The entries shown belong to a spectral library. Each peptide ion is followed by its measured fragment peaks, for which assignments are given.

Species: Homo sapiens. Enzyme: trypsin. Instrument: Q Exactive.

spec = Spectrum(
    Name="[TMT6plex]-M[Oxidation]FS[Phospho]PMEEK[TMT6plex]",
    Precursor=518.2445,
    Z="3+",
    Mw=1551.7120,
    peak_mz=[120.08,143.11,153.10,167.08,172.08,173.15,175.12,181.10,186.15,189.11,195.08,213.09,216.64,217.10,230.17,241.08,244.16,247.20,248.18,248.64,251.15,265.15,283.15,285.21,286.15,286.17,297.15,298.67,299.18,299.68,313.21,322.67,330.23,331.18,331.68,345.68,376.27,377.20,388.24,412.26,432.28,460.27,473.33,487.31,496.28,501.30,505.32,524.27,529.30,558.34,582.36,593.29,598.35,603.31,616.35,626.35,634.36,646.36,690.35,729.39,747.39,757.39,765.40,821.38],
    i=[0.211,0.076,0.061,0.091,0.087,0.045,0.035,0.029,0.039,0.029,0.040,0.023,0.066,0.036,0.400,0.026,0.045,0.036,0.040,0.040,0.170,0.107,0.272,0.090,0.035,0.022,0.415,0.025,0.025,0.720,0.167,0.093,0.081,0.040,1.000,0.065,0.511,0.296,0.043,0.020,0.050,0.061,0.024,0.113,0.030,0.056,0.421,0.058,0.296,0.075,0.023,0.457,0.029,0.057,0.158,0.067,0.377,0.028,0.044,0.044,0.025,0.050,0.095,0.023],
    ion=["imm F","","","","","","","","","","","","","","tag ion","","y2-H2O^2","","","","","","","","","","","","","","","","","","","","y1","b1","","","","b2-CH4SO","","y2-H2O","a2","","y2","b2","","","","b3-H3PO4","","","y3-H2O","","y3","","b4-H3PO4","","y4-H2O","","y4","b5-H3PO4"]
)
Conf.: confident, 99%